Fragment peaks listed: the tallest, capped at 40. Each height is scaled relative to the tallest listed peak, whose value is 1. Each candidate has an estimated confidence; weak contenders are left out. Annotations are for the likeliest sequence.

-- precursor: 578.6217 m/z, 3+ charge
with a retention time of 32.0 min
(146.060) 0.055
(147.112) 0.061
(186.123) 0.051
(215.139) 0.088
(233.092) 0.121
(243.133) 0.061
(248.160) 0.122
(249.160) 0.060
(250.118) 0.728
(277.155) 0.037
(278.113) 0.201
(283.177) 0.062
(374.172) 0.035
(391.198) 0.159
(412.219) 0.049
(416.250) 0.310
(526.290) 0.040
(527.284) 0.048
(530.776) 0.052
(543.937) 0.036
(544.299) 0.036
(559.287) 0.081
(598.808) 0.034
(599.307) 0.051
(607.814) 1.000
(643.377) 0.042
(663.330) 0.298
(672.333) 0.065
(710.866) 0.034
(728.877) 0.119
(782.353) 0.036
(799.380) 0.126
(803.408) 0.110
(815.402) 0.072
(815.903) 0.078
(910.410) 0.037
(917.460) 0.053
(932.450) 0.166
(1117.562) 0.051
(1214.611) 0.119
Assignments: 147.11: y1, 186.12: GK internal, 215.14: LE-28 internal, 243.13: LE internal, 248.16: y2, 249.16: YL-28 internal, 250.12: a2, 277.16: YL internal, 278.11: b2, 283.18: PGK internal, 374.17: b3-17, 391.20: b3, 412.22: EPGK internal, 416.25: y4, 527.28: y5-17, 530.78: y9(2+), 559.29: y10(2+), 598.81: y11-18(2+), 607.81: y11(2+), 643.38: y6, 663.33: y12-18(2+), 672.33: y12(2+), 728.88: y13(2+), 803.41: y7, 932.45: y8, 1117.56: y10, 1214.61: y11
Top candidate: NYLEPGKEC(cam)VQPATK
ID confidence: very high, 99%
PTMs: carbamidomethylation on C9
Elemental formula: C75H120N20O25S
Mass error: -1.2 ppm
Explained intensity: 84%
Bond coverage: 11 of 14
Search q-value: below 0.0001
Source protein: Sarcoplasmic/endoplasmic reticulum calcium ATPase 2 (ATP2A2, P16615)
Location: 989-1003
Taxon: Homo sapiens

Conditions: Sample from Homo sapiens. Recorded for this sample: material: retinal pigment epithelium, organelle-enriched fraction; clinical group: no AMD (Minnesota Grading System stage 1). Digestion of the proteins employed trypsin. Analysis was carried out on Orbitrap Fusion Lumos.